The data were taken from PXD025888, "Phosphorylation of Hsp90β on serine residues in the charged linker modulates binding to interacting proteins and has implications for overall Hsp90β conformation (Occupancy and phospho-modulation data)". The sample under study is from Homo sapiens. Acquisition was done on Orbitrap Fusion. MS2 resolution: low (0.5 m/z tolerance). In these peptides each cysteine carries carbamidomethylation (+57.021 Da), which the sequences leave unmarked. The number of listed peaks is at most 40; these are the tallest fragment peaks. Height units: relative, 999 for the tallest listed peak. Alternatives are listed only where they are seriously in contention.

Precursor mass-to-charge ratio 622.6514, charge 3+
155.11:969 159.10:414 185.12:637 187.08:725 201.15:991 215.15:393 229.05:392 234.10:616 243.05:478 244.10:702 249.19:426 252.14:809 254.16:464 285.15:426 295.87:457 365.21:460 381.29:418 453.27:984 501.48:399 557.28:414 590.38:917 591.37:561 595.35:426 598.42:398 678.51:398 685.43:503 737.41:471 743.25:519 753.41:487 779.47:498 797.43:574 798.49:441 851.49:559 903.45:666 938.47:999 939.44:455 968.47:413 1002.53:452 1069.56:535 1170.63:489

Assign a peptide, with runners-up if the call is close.
K[+8.0142]DIETTTMSNFHAQVK[+8.0142]
Reliability: 99%
Not ruled out: -

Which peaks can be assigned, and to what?
155.11 (y1), 234.10 (b2-H2O), 252.14 (b2), 254.16 (y2), 295.87 (y5 2+), 365.21 (b3), 453.27 (y4), 501.48 (y13 3+), 590.38 (y5), 595.35 (b5), 737.41 (y6), 743.25 (b13 2+), 797.43 (b7), 851.49 (y7), 938.47 (y8), 939.44 (y8 iso1), 1069.56 (y9), 1170.63 (y10)

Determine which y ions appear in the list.
y1, y2, y4, y5, y6, y7, y8, y9, y10 and y13.

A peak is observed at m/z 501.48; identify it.
Peak m/z 501.48 -> y13 3+: the last 13 residues (ETTTMSNFHAQVK), charge 3+.

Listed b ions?
b2, b3, b5, b7 and b13.

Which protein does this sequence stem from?
Lysine-specific demethylase RSBN1L (RSBN1L, Q6PCB5), residues 435 to 450.